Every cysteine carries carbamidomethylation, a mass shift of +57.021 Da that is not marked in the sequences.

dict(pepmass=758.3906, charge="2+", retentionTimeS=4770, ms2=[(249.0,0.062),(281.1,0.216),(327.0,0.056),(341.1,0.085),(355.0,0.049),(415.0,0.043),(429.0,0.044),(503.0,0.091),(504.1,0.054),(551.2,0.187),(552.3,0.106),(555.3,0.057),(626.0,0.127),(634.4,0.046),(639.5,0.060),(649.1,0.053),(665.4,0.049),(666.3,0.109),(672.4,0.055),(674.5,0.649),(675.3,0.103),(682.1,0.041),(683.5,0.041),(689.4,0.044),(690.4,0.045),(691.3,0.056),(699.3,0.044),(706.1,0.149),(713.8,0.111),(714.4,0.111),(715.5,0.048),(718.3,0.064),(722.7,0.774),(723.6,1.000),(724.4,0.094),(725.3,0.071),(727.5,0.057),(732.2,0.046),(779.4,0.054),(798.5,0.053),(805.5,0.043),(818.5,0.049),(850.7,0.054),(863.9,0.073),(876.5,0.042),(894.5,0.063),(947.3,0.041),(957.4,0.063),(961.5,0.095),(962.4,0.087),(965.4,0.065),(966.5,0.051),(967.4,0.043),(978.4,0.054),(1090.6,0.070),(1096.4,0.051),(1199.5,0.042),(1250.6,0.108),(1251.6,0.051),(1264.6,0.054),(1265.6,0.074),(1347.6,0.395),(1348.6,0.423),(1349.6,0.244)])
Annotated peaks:
y4: 551.2
y5: 666.3
y6: 798.5
y7: 961.5
y8: 1090.6
y9: 1250.6
y9^2: 626.0
y10: 1347.6
y10^2: 674.5
y11^2: 722.7
b6: 718.3
b8: 965.4
b10: 1264.6
y11-18^2: 713.8
b8-18: 947.3
b11-17: 1348.6
b8 13C: 966.5
y9 13C: 1251.6
b11-17 13C: 1349.6
Best match: APPCEYK(+4.03)DWLTK(+4.03)
Confidence: near certain
Mods: a SILAC label on K7 and a SILAC label on K12
Formula: C69H94[2H]8N16O20S
Theoretical neutral mass: 1514.7679 Da
Error: -0.8 ppm
Bond coverage: 9 of 11
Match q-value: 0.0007
Species: Homo sapiens
Order taken from the database: W9-L10, T11-K12

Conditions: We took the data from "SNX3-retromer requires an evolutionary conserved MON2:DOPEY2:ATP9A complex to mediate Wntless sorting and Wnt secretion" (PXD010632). This one is from Homo sapiens. Conditions of this sample: strain: RPE-1; material: cell lysate; extract: GFP nanotrap immunoprecipitation; silac channels: GFP (light), GFP-SNX3 (medium), GFP-SNX12 (heavy). Proteins were cut into peptides with trypsin. Spectra were acquired by CID fragmentation; the instrument was LTQ Orbitrap Velos. MS2 resolution: low (0.5 m/z tolerance).